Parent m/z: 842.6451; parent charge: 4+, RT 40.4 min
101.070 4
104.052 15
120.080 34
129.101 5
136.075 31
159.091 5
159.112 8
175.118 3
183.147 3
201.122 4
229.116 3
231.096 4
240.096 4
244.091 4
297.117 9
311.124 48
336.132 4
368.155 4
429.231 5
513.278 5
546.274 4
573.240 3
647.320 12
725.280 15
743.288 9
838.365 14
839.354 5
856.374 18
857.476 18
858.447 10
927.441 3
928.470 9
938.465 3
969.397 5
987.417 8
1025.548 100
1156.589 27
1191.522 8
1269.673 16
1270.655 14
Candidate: EQGAGDQGIMFGYATNETEVLMPAPITYAHR
Chance of being right: 0.90
Modifications: none
Chemical formula: C147H223N39O48S2
Monoisotopic mass: 3366.5649 Da
Precursor error: -4.0 ppm
Explained intensity: 73%
Taxon: Vibrio cholerae
Stretches of unproven order: E1-G8, F11-G12, Y13-V20, P23-A24, P25-I26, Y28-H30
Assigned peaks: [(101.070, "Q immonium"), (104.052, "M immonium"), (120.080, "F immonium"), (136.075, "Y immonium"), (175.118, "y1"), (201.122, "int. EV-CO"), (229.116, "int. EV"), (231.096, "int. ET"), (240.096, "b2-H2O"), (244.091, "int. DQ"), (297.117, "b3-H2O"), (368.155, "b4-H2O"), (429.231, "y7++"), (513.278, "y9++"), (546.274, "y4"), (647.320, "y5"), (725.280, "b8-H2O"), (743.288, "b8"), (838.365, "b9-H2O"), (839.354, "b9-NH3"), (856.374, "b9"), (969.397, "b10-H2O"), (987.417, "b10"), (1025.548, "y9"), (1156.589, "y10"), (1191.522, "b12"), (1269.673, "y11")]

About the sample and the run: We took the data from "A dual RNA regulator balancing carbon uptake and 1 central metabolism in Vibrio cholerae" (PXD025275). Organism of origin: Vibrio cholerae O1 biovar El Tor str. N16961. The sample: material: cell lysate immunoprecipitate; genotype: wild type with empty vector control; treatment: anti-FLAG pull-down; medium: LB; time: mid-log phase. Protease for the digest: trypsin. Data were collected with HCD fragmentation on Q Exactive Plus.